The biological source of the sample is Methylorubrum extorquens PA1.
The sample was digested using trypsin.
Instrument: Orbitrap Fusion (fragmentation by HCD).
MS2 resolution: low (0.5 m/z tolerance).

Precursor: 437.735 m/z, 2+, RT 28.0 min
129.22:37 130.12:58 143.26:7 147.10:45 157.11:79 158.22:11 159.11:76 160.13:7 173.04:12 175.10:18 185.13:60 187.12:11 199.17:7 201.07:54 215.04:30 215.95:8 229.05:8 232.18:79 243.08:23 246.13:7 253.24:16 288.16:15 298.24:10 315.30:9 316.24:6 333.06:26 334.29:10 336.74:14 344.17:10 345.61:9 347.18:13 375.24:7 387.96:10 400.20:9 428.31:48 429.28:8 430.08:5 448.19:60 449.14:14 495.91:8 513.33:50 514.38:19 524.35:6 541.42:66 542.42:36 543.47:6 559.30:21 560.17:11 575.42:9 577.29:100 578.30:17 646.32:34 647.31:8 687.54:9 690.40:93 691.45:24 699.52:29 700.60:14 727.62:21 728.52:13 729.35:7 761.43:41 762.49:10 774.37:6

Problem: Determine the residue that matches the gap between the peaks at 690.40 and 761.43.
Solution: Taking the difference yields 71.03, in agreement with alanine (A), residue mass 71.04.

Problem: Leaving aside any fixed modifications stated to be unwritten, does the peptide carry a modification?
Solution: No.

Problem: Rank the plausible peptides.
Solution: LAIETDGR
Confidence: 99%
Alternative assignments: none close

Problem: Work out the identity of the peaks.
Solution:
175.10,y(1)
232.18,y(2)
347.18,y(3)
448.19,y(4)
577.29,y(5)
690.40,y(6)
761.43,y(7)
185.13,b(2)
298.24,b(3)
559.30,y(5)-H2O
157.11,a(2) or y(1)-H2O
449.14,y(4) 13C
578.30,y(5) 13C
691.45,y(6) 13C
762.49,y(7) 13C

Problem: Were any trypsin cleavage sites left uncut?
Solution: Zero missed sites.